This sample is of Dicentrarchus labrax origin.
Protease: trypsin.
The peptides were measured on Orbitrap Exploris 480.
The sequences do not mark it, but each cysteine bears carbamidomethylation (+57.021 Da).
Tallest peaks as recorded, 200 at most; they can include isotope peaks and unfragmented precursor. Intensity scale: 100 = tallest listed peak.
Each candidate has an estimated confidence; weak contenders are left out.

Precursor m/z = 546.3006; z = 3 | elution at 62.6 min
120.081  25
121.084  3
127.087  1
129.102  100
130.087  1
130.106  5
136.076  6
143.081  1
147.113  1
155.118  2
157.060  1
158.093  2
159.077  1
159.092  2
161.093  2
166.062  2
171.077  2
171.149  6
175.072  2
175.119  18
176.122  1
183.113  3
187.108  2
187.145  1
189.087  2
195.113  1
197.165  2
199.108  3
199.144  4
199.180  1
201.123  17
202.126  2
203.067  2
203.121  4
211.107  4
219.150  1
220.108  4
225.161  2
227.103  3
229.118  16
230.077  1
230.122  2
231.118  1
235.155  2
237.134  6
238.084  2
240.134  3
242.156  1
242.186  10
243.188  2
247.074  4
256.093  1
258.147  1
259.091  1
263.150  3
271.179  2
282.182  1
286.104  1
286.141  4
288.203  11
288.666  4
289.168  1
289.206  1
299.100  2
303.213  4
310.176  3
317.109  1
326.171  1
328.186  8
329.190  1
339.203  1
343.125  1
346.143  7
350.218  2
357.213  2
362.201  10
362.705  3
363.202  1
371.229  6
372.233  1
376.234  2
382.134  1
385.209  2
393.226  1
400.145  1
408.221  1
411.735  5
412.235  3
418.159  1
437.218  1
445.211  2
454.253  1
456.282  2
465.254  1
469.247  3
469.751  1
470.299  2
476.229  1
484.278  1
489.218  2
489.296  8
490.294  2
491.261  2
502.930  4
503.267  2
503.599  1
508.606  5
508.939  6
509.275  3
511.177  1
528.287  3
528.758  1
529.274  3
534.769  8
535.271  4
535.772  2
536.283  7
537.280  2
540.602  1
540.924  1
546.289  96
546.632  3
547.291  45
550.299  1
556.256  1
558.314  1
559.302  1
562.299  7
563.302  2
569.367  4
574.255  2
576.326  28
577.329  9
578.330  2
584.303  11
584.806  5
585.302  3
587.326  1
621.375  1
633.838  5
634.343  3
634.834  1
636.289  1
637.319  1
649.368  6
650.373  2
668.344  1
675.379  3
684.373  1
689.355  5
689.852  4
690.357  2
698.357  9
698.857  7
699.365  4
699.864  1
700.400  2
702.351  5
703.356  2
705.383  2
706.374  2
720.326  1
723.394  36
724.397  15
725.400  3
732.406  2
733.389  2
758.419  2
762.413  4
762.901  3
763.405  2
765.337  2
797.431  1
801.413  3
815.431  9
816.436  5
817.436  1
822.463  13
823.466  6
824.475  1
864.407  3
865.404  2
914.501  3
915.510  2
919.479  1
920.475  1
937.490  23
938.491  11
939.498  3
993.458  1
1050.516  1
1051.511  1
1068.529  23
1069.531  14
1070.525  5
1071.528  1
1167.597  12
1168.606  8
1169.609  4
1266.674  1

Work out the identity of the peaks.
ion	m/z
y1	175.119
y2	303.213
y3	489.296
y4	576.326
y4^2	288.666
y5	723.394
y5^2	362.201
y6	822.463
y6^2	411.735
y7	937.490
y7^2	469.247
y8	1068.529
y8^2	534.769
y9	1167.597
y9^2	584.303
y10	1266.674
y10^2	633.838
y11^2	698.357
y12^2	762.413
y12^3	508.606
b2	242.186
b3	371.229
b4	470.299
b5	569.367
b6	700.400
b7	815.431
b7^2	408.221
b8	914.501
y1-NH3	158.093
y4-H2O	558.314
y4-NH3	559.302
y5-H2O	705.383
y5-NH3	706.374
y7-H2O	919.479
y8-H2O	1050.516
y8-NH3	1051.511
y11-H2O^2	689.355
b2-NH3	225.161
b7-H2O	797.431
internal VV-CO	171.149
internal VV	199.144
internal EV-CO	201.123
internal VM-CO	203.121
internal EV-H2O	211.107
internal EV	229.118
internal VM	231.118
internal KE-H2O	240.134
internal MD	247.074
internal KE	258.147
internal EVV-H2O	310.176
internal EVV	328.186
internal KEV-H2O	339.203
internal VMD	346.143
internal KEV	357.213
internal VVMD	445.211
internal KEVV	456.282
imm(F)	120.081
imm(W)	159.092
imm(F) M+1	121.084
y1 M+1	176.122
internal EV-CO M+1	202.126
internal EV M+1	230.122
b2 M+1	243.188
y4^2 M+1	289.168
internal EVV M+1	329.190
y5^2 M+1	362.705
b3 M+1	372.233
y6^2 M+1	412.235
y7^2 M+1	469.751
y12^3 M+1	508.939
y12^3 M+2	509.275
y8^2 M+1	535.271
y8^2 M+2	535.772
y4 M+1	577.329
y4 M+2	578.330
y9^2 M+1	584.806
y9^2 M+2	585.302
y10^2 M+1	634.343
y11-H2O^2 M+1	689.852
y11-H2O^2 M+2	690.357
y11^2 M+1	698.857
y11^2 M+2	699.365
y11^2 M+3	699.864
y5 M+1	724.397
y5 M+2	725.400
b7 M+1	816.436
b7 M+2	817.436
y6 M+1	823.466
y6 M+2	824.475
b8 M+1	915.510
y7-H2O M+1	920.475
y7 M+1	938.491
y7 M+2	939.498
y8 M+1	1069.531
y8 M+2	1070.525
y8 M+3	1071.528
y9 M+1	1168.606
y9 M+2	1169.609

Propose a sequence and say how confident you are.
LKEVVMDVFSWKR
Estimated probability: 0.99